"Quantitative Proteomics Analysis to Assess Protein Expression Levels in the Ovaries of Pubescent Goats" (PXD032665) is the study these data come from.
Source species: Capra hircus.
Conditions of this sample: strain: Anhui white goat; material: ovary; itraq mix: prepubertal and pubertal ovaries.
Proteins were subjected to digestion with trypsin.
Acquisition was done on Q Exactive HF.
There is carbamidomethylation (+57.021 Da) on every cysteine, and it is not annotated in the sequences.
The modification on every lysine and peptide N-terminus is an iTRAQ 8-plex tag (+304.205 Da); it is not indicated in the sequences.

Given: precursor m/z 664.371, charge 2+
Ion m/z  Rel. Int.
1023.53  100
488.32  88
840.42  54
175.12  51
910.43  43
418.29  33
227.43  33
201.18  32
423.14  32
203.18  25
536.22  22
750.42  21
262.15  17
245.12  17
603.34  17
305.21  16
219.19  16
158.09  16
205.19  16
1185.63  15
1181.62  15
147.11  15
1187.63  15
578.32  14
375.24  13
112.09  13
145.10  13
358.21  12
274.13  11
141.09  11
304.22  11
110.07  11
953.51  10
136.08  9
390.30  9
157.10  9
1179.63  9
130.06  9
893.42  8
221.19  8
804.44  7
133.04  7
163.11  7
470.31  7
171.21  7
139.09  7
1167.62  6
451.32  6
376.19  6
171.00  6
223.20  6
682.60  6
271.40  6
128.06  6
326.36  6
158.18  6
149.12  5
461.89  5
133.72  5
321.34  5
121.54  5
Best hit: LCFDLLSR - 99%
PTMs: only the fixed ones | Elemental formula: C52[13C]7H98N15[15N]O16S | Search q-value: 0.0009 | Taxon: Capra hircus | Residues the ladder does not order: none
Fragment matches:
  175.12 y1
  262.15 y2
  375.24 y3
  488.32 y4
  603.34 y5
  750.42 y6
  910.43 y7
  418.29 b1
  578.32 b2
  840.42 b4
  953.51 b5
  158.09 y1-NH3
  245.12 y2-NH3
  358.21 y3-NH3
  470.31 y4-H2O
  893.42 y7-NH3
  390.30 a1
  376.19 int. FDL
  423.14 int. CFD
  536.22 int. CFDL
  112.09 imm. R-NH3
  133.04 imm. C(cam)
  305.21 intact tag